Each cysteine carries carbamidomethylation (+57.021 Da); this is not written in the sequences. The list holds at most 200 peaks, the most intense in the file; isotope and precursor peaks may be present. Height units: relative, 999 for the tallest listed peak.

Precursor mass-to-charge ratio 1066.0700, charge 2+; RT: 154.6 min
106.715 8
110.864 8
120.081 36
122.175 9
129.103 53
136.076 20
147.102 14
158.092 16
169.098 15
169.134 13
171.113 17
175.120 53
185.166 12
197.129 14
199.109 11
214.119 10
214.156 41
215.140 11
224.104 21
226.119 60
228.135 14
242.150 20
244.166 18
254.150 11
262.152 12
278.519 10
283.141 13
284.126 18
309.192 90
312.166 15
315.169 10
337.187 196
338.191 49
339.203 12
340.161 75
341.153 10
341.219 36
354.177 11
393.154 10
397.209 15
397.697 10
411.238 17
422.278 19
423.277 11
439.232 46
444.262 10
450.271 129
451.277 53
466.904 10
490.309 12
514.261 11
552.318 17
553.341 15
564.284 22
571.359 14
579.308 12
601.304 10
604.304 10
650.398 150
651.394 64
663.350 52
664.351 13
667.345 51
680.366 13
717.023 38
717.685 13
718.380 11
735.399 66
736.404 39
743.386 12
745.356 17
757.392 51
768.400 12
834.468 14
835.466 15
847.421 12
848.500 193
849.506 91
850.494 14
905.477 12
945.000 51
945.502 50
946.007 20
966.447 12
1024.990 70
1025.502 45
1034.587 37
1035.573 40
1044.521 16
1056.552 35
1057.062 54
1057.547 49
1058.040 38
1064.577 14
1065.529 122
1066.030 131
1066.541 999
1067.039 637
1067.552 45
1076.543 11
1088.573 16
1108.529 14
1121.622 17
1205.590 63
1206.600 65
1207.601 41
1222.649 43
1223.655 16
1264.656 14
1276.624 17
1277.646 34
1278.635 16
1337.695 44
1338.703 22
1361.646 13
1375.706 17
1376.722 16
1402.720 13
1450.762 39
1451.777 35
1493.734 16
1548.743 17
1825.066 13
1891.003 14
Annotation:
175.12 → y1+
553.34 → y5+
650.40 → y6+
848.50 → y8+
1034.59 → y9+
1121.62 → y10+
1222.65 → y11+
1337.70 → y12+
1450.76 → y13+
945.00 → y17++
242.15 → b2+
339.20 → b3+
680.37 → b6+
158.09 → y1-NH3+
564.28 → b5-NH3+
663.35 → b6-NH3+
1264.66 → b11-H2O+
214.16 → a2+
1056.55 → precursor-H2O++
1057.06 → precursor-NH3++
340.16 → internal PQN
439.23 → internal PQNV
552.32 → internal PQNVL
667.35 → internal PQNVLD
664.35 → b6-NH3+ isotope
849.51 → y8+ isotope
945.50 → y17++ isotope
946.01 → y17++ 2nd isotope
1223.66 → y11+ isotope
1338.70 → y12+ isotope
1451.78 → y13+ isotope
Peptide call: QLPQNVLDTSWPTPPPALR with an M+1 precursor (prob. 0.90)
PTMs: none
Molecular formula: C97H152N26O28
Theoretical neutral mass: 2129.1269 Da
Intensity explained: 24%
Cleavages seen: 11 of 18

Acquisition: Source species: Homo sapiens. Recorded for this sample: material: prostate tissue, formalin-fixed paraffin-embedded; method: Super-SILAC spike-in standard, SAX fractionation, Q Exactive; extract: whole cell protein extract, FASP digest. Digestion: trypsin. These are HCD spectra.